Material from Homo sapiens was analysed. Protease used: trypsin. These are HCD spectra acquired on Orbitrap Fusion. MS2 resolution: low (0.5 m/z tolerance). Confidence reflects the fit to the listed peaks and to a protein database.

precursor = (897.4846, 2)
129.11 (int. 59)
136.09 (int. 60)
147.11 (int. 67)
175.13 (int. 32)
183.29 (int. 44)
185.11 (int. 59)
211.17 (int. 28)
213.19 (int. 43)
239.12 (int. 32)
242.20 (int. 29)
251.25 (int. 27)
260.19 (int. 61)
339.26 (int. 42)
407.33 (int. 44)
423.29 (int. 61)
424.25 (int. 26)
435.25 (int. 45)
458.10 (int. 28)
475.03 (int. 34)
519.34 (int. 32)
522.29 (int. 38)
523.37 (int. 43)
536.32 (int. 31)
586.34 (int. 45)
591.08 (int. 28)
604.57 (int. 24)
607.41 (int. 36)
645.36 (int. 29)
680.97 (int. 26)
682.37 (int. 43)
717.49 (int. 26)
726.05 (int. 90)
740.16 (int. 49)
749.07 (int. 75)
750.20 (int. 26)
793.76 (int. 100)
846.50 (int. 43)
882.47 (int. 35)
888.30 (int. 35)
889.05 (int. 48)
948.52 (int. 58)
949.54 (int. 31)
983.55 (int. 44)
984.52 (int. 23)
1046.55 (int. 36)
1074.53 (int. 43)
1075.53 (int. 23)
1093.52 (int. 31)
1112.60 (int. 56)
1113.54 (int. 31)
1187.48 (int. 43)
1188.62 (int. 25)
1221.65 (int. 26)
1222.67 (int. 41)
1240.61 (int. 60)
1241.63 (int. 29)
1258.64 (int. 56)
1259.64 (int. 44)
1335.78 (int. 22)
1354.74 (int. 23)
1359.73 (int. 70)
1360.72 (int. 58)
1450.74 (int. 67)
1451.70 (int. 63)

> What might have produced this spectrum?
IALHTALNNPYYYLK 99%

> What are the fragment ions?
129.11: y1-H2O+
136.09: imm. Y
147.11: y1+
185.11: b2+
242.20: y2-H2O+
260.19: y2+
423.29: y3+
435.25: b4+
536.32: b5+
586.34: y4+
607.41: b6+
749.07: y12++
846.50: y6+
888.30: precursor-H2O++
948.52: b9+
949.54: b9+ M+1
1074.53: y8+
1075.53: y8+ M+1
1187.48: y9+
1188.62: y9+ M+1
1258.64: y10+
1259.64: y10+ M+1
1354.74: b12-NH3+
1359.73: y11+
1360.72: y11+ M+1

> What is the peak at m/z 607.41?
What appears at m/z 607.41 is b6+, namely the first 6 residues (IALHTA), charge 1+.

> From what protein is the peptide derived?
Origin recognition complex subunit 3 (ORC3, Q9UBD5), residues 597 to 611.

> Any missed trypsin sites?
Count: 0.

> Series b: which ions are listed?
b2, b4, b5, b6 and b9.